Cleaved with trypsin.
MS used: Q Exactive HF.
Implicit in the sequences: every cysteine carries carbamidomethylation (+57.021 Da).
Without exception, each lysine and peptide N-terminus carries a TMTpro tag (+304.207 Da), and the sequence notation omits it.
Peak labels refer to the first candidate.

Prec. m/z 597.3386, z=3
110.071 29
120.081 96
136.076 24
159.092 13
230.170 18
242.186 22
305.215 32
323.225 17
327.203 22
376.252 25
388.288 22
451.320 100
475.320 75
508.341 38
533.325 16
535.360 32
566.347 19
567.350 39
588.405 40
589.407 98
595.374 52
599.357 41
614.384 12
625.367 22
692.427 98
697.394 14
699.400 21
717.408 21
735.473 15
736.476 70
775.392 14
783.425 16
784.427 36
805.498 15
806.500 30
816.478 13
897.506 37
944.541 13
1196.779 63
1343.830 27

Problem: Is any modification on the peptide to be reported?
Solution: None.

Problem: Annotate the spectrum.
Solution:
451.320: y1 +K
566.347: y2 +D
376.252: b1 +A
475.320: b2 +V
588.405: b3 +L
735.473: b4 +F
120.081: immonium F
305.215: cleaved tag

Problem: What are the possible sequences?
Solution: AVLFCLSEDK
Match probability: 99%

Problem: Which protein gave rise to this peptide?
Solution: Cofilin-1 (Cfl1, P45592), residues 35 to 44 (not unique: other genes encoding it, 1).

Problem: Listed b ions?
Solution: b1, b2, b3 and b4.